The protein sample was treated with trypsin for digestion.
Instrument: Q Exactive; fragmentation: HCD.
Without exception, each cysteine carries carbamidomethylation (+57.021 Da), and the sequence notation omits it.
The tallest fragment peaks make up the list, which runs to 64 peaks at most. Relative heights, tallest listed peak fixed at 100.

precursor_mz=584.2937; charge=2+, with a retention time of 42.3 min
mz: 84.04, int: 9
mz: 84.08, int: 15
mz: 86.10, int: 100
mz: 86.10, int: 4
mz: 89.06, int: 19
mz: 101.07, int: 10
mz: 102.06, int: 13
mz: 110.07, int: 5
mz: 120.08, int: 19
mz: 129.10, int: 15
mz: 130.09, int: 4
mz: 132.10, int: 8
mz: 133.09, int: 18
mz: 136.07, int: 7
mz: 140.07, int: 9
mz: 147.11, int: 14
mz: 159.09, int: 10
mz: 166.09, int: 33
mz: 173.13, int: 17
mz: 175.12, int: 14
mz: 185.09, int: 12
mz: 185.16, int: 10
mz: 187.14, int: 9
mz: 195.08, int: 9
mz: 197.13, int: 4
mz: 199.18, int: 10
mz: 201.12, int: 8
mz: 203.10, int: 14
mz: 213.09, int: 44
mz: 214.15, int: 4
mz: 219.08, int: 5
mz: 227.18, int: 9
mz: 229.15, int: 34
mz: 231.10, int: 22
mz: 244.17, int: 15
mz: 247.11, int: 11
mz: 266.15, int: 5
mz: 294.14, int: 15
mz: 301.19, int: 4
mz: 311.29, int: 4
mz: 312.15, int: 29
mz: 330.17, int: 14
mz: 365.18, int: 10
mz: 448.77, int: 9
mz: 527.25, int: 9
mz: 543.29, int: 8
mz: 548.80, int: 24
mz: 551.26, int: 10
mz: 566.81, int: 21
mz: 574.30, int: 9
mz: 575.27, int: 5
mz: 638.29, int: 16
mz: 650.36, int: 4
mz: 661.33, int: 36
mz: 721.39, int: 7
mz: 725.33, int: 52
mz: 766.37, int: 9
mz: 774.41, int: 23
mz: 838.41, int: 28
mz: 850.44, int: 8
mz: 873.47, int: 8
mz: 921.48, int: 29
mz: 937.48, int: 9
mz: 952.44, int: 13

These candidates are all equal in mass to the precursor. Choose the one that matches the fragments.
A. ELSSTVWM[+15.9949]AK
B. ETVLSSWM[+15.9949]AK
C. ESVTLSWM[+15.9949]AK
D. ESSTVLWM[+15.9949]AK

ETVLSSWM[+15.9949]AK, labeled B. The matched b and y ions number 5 for A, 9 for B, 4 for C and 3 for D.

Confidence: secure
Peak labels: 147.11 [y1], 365.18 [y3], 551.26 [y4], 638.29 [y5], 725.33 [y6], 838.41 [y7], 937.48 [y8], 231.10 [b2], 330.17 [b3], 129.10 [y1-H2O], 130.09 [y1-NH3], 201.12 [y2-NH3], 301.19 [y3-CH4SO], 574.30 [y5-CH4SO], 661.33 [y6-CH4SO], 774.41 [y7-CH4SO], 213.09 [b2-H2O], 312.15 [b3-H2O], 102.06 [a1], 203.10 [a2], 219.08 [internal-M[+15.9949]A], 84.04 [immonium E-H2O], 84.08 [immonium K-NH3], 86.10 [immonium L/I], 159.09 [immonium W]